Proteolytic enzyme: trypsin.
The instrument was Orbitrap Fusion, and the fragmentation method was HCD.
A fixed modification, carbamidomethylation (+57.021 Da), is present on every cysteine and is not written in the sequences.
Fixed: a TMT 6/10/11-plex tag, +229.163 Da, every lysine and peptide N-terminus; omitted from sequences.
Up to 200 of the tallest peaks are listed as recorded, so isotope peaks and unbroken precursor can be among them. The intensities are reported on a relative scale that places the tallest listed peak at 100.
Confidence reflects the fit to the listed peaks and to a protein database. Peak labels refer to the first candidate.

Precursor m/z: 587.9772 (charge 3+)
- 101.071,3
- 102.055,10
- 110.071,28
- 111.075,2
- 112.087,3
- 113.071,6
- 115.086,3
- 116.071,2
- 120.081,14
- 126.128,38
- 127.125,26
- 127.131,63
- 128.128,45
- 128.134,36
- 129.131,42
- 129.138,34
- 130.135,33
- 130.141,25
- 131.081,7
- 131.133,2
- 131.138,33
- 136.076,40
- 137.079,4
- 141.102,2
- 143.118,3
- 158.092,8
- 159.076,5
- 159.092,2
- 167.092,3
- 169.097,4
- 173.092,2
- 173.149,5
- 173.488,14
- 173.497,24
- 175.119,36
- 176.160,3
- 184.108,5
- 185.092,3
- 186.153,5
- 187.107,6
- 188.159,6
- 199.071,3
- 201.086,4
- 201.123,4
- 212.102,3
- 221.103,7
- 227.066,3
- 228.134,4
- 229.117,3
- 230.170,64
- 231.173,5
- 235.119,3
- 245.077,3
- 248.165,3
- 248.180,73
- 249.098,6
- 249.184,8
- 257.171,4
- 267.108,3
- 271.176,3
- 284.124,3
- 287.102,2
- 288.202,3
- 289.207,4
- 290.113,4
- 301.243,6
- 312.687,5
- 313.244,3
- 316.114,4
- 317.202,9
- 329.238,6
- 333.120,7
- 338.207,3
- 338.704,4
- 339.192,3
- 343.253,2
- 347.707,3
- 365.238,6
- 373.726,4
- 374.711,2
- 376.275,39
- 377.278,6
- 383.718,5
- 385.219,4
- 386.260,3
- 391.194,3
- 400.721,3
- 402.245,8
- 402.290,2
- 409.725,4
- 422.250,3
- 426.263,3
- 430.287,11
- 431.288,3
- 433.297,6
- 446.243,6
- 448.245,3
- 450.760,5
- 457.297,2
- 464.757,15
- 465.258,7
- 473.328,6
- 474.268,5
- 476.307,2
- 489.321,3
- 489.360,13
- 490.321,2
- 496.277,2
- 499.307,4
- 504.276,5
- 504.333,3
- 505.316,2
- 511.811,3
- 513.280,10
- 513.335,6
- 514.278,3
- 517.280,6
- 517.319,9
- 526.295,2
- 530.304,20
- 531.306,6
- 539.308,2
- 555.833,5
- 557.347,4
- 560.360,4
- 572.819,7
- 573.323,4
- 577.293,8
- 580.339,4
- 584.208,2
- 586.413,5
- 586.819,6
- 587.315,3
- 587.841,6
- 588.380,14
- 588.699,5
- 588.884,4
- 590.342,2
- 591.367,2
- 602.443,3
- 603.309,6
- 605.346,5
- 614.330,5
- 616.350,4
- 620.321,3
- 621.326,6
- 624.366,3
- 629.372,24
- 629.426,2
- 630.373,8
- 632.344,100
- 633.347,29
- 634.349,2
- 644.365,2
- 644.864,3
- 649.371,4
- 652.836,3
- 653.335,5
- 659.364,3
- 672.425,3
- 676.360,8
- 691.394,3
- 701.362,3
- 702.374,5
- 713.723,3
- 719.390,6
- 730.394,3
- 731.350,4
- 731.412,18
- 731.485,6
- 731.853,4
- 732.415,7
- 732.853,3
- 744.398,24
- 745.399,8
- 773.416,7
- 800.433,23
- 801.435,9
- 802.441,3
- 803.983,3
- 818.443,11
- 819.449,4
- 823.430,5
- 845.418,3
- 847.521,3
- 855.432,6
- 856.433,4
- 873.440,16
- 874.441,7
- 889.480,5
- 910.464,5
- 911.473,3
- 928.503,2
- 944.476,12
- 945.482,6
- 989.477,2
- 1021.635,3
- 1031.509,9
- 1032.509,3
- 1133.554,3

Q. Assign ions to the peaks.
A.
b4 632.344
whole tag 230.170
tag reporter 127.131
tag reporter 128.128
tag reporter 129.131
tag reporter 126.128
tag reporter 128.134
y1 175.119
tag reporter 129.138
tag reporter 131.138
tag reporter 130.135
b4 iso1 633.347
tag reporter 127.125
tag reporter 130.141
y6 744.398
y5 629.372
b6-18 800.433
y4 530.304
b5 731.412
y7 873.440
y8 944.476
b6 818.443
b2 430.287
imm(E) 102.055
y4-17 513.280
y9 1031.509
b3 517.319
b6-18 iso1 801.435
b1 317.202
y3 402.245
y6 iso1 745.399
y5 iso1 630.373
y1-17 158.092
y7 iso1 874.441
b5 iso1 732.415
y8 iso1 945.482
y4 iso1 531.306
y7-18 855.432
b4-18 614.330
whole tag iso1 231.173
b7 889.480
y3-17 385.219
b3-18 499.307
b6 iso1 819.449
y7-18 iso1 856.433
int. AED 316.114
a1 289.207
y2 288.202
imm(Q) 101.071
y2-17 271.176
y9 iso1 1032.509
b2 iso1 431.288
b9 1133.554
imm(R-17) 112.087
a3 489.321
b6-18 iso2 802.441
a2 402.290
b4 iso2 634.349
tag reporter 131.133

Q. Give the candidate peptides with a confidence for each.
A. SLSDVSAEDVQNLR
Reliability: 0.99

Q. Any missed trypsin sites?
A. It has none.

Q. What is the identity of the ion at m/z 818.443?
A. m/z 818.443 is due to b6, that is, the first 6 residues (SLSDVS), charge 1+.

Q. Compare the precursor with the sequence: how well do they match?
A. Theoretical m/z 587.9775; mass error -0.6 ppm.

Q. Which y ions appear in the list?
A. y1, y2, y3, y4, y5, y6, y7, y8 and y9.